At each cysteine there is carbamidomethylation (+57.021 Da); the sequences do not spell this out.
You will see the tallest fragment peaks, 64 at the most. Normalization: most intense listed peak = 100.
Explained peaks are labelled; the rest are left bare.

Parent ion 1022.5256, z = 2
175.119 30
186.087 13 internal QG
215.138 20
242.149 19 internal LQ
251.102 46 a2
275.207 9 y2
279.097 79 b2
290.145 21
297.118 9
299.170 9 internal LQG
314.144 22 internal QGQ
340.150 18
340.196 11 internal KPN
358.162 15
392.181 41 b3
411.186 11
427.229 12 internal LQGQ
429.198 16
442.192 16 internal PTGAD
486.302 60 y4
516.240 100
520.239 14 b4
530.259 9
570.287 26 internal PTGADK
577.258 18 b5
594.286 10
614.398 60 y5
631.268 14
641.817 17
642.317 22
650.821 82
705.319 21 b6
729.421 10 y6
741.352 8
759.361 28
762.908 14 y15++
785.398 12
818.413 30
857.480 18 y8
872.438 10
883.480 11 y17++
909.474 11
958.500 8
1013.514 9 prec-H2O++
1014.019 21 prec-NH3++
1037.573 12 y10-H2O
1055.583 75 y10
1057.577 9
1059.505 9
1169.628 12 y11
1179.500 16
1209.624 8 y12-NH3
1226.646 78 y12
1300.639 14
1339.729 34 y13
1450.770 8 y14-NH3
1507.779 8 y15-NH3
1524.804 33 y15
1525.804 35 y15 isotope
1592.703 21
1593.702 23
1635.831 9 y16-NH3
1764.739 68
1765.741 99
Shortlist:
1. DYLQGQIGNPTGADKPNKK - 99%
Mods: none | Calculated mass: 2043.0385 Da | Error: -0.9 ppm | Explained intensity: 53% | Cleavages seen: 13 of 18 | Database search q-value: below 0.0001 | Source protein: fructose-bisphosphate aldolase (Fba3, B7G4R3) | Residues: 307-325 | Precursor neutral mass: 2043.037 Da

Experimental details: Material from Phaeodactylum tricornutum was analysed. Experimental condition: material: cells. Digestion: trypsin. The data come from Q Exactive Plus.